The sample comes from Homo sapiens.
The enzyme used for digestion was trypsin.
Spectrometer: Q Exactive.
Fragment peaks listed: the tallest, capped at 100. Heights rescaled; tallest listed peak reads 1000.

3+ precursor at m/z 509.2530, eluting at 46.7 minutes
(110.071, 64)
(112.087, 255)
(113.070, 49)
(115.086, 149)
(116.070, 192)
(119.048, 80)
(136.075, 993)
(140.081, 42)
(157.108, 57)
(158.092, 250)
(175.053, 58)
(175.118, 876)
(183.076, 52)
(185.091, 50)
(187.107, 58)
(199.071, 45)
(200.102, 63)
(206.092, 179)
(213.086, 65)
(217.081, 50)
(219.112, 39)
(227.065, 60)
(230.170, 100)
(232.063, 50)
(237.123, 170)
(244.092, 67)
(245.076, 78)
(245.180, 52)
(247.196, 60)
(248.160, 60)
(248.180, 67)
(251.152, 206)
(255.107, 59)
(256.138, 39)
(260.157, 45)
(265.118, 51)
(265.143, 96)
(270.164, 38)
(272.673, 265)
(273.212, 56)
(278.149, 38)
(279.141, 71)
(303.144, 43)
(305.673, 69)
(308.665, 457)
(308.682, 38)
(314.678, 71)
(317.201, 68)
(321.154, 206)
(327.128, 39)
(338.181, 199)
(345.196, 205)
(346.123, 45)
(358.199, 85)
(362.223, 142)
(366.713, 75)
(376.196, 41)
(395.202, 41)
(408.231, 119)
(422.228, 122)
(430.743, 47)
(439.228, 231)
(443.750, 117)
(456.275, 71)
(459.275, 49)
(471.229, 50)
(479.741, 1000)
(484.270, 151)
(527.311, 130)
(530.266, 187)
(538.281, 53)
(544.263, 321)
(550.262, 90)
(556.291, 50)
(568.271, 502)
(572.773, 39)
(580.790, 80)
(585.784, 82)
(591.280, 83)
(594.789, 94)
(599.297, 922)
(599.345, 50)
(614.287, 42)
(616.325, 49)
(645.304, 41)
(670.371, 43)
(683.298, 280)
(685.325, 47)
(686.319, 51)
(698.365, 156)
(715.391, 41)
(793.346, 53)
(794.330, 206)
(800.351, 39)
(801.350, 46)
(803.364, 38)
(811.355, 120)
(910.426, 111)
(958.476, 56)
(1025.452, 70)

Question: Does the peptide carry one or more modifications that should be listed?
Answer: Yes. On the peptide: a TMT 6/10/11-plex tag on the N-terminus.

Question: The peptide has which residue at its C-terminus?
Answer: R, that is, arginine.

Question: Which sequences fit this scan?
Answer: (+229.16)-DRDVQDETYR (99%)

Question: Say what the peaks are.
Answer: 175.118 [y1+], 338.181 [y2+], 439.228 [y3+], 568.271 [y4+], 683.298 [y5+], 811.355 [y6+], 910.426 [y7+], 1025.452 [y8+], 591.280 [y9++], 345.196 [b1+], 251.152 [b2++], 616.325 [b3+], 308.665 [b3++], 715.391 [b4+], 358.199 [b4++], 422.228 [b5++], 958.476 [b6+], 479.741 [b6++], 544.263 [b7++], 594.789 [b8++], 157.108 [y1-H2O+], 158.092 [y1-NH3+], 321.154 [y2-NH3+], 550.262 [y4-H2O+], 793.346 [y6-H2O+], 794.330 [y6-NH3+], 484.270 [b2-NH3+], 599.297 [b3-NH3+], 698.365 [b4-NH3+], 471.229 [b6-NH3++], 585.784 [b8-H2O++], 317.201 [a1+], 217.081 [internal DE-CO], 227.065 [internal DE-H2O], 237.123 [internal TY-CO], 244.092 [internal QD], 245.076 [internal DE], 265.118 [internal TY], 346.123 [internal DET], 112.087 [imm. R-NH3], 136.075 [imm. Y], 230.170 [tag ion]

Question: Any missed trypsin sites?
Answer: Cleavage did not occur after R2; the total is 1.

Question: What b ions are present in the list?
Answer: b1, b2, b3, b4, b5, b6, b7 and b8.